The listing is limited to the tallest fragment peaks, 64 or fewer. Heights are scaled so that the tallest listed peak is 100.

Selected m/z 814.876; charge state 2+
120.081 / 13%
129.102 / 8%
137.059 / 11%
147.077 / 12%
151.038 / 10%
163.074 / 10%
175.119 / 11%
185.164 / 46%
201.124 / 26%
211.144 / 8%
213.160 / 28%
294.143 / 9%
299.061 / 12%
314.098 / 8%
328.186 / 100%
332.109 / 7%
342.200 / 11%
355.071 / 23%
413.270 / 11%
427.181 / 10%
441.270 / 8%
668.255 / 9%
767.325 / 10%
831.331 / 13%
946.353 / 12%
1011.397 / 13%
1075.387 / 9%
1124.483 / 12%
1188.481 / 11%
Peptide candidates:
#1 VLDILEDYC[+57.0215]M[+15.9949]WR [98%]
Modified residues: carbamidomethylation on C9 and oxidation on M10; Formula: C72H109N17O22S2; Calculated monoisotopic mass: 1627.7375 Da; Share of listed intensity explained: 60%; Cleavages seen: 7 of 11; Protein match: SWI/SNF-related matrix-associated actin-dependent regulator of chromatin subfamily A member 5 (SMARCA5, O60264); Protein's organism: Homo sapiens
Identified fragments: y1+ (175.119), y5+ (831.331), y6+ (946.353), y7+ (1075.387), y8+ (1188.481), b2+ (213.160), b3+ (328.186), b4+ (441.270), y5-CH4SO+ (767.325), y7-CH4SO+ (1011.397), y8-CH4SO+ (1124.483), a2+ (185.164), internal LDI (342.200)

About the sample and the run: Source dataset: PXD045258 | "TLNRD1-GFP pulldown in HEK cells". The biological material was derived from Homo sapiens. Conditions of this sample: strain: HEK293T; material: cell lysate; genotype: transient expression of GFP-TLNRD1; treatment: GFP-TLNRD1 bait; medium: DMEM with 10% fetal bovine serum; extract: GFP-Trap pulldown. The peptides result from digestion with trypsin. MS2 spectra: HCD, acquired on Orbitrap Fusion Lumos.